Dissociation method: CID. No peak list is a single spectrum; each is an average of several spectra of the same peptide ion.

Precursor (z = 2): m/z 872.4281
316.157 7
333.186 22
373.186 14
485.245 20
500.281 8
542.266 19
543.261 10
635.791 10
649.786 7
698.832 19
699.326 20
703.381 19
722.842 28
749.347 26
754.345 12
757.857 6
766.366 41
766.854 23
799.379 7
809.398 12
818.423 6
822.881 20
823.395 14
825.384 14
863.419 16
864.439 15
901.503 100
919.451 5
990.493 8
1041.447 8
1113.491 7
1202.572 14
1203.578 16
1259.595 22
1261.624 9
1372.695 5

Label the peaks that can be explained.
mz,ion
333.186,y2
703.381,y5
818.423,y6
919.451,y7
990.493,y8
1202.572,y10
1259.595,y11
698.832,y12^2+
749.347,y13^2+
822.881,y14^2+
485.245,b4
542.266,b5
754.345,b7
825.384,b8
1041.447,b10
649.786,b12^2+
799.379,b14^2+
316.157,y2-NH3
863.419,prec-H2O^2+
543.261,b5 isotope
699.326,y12^2+ isotope
823.395,y14^2+ isotope
1203.578,y10 isotope

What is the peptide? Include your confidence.
#1 VFTHGPDATDAWLWK | secure, 99%

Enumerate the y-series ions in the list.
y2, y5, y6, y7, y8, y10, y11, y12, y13 and y14.

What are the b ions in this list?
b4, b5, b7, b8, b10, b12 and b14.

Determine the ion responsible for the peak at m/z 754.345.
The ion b7 accounts for m/z 754.345: the first 7 residues (VFTHGPD), charge 1+.